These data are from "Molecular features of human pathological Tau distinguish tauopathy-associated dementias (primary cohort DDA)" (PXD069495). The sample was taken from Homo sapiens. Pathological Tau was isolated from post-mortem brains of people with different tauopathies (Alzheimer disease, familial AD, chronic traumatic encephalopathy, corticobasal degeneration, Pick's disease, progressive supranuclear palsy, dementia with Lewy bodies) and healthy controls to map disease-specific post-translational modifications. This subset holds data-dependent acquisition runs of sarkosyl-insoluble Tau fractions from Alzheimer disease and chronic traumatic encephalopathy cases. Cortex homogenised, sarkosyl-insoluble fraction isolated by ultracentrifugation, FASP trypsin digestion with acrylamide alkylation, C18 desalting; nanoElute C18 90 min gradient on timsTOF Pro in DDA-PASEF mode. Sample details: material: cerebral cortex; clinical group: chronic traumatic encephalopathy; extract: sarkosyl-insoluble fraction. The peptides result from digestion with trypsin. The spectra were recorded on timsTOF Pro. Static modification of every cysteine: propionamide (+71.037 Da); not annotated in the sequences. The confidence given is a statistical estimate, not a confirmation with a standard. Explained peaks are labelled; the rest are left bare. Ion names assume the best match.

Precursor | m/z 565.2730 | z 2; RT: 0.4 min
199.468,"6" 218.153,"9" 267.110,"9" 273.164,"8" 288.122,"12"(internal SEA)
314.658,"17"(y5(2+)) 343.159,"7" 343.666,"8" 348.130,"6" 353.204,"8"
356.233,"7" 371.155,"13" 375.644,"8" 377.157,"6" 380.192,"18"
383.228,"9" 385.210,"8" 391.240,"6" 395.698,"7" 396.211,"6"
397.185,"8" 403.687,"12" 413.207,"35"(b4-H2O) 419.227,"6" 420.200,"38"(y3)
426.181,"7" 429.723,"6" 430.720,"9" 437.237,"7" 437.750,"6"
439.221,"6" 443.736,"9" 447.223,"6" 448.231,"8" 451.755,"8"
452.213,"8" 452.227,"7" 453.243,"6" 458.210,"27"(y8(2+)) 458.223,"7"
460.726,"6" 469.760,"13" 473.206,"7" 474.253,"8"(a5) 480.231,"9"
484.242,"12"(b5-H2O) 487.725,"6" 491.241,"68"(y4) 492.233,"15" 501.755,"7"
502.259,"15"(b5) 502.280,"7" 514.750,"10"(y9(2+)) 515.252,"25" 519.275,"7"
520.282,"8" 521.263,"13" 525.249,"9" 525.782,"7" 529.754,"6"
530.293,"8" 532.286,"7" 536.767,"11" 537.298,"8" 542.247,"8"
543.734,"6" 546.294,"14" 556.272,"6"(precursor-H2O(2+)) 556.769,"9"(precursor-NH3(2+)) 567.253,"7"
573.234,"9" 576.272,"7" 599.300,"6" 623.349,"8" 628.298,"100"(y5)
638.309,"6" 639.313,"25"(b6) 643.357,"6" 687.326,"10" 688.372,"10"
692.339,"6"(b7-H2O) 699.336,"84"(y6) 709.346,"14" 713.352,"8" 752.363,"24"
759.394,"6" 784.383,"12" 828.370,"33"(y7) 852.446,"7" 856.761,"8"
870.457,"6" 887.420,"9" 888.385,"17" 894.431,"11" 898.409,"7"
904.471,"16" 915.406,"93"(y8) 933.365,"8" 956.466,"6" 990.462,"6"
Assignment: TLSEAHAACR
Confidence: 0.99
Modifications: only the fixed ones; Calculated mass: 1128.5346 Da; Error: -2.8 ppm; Backbone bonds with an ion: 7 of 9; Protein: Hyaluronan and proteoglycan link protein 2 (HAPLN2, Q9GZV7); Neutral mass: 1128.531 Da; Cleavage: one end was not made by the enzyme; Residues whose order the peaks leave open: A8-R10